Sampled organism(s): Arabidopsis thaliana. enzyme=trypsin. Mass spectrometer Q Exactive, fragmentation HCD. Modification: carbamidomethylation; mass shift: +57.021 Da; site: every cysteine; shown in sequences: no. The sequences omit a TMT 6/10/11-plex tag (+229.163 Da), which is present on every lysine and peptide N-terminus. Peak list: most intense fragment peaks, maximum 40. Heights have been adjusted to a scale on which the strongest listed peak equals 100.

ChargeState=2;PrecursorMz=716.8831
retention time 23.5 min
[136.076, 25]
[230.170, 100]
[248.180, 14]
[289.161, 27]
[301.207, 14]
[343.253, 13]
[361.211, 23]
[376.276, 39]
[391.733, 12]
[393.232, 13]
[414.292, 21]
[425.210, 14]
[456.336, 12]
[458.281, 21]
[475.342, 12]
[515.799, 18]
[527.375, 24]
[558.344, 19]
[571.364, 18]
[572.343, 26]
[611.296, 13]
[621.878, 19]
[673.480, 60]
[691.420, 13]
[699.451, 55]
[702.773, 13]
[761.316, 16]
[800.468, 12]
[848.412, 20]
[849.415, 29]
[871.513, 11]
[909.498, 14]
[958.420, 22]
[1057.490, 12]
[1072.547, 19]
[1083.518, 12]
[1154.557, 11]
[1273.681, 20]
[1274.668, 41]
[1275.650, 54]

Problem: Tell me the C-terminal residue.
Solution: Lysine (K).

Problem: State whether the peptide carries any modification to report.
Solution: No.

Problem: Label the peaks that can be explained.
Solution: 136.08: Y immonium | 230.17: tag ion | 361.21: b1+ | 376.28: y1+ | 475.34: y2+ | 691.42: y4+ | 909.50: y6+ | 958.42: b6+ | 1057.49: b7+ | 1072.55: y7+

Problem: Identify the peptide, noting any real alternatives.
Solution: MYSMSEVK 0.99

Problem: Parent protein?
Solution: Nitrate reductase [NADH] 2 (NIA2, P11035), residues 544 to 551; number of other genes with the same peptide: 3.

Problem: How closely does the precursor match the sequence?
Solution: The mass error is +0.6 ppm, as the calculated m/z is 716.8827.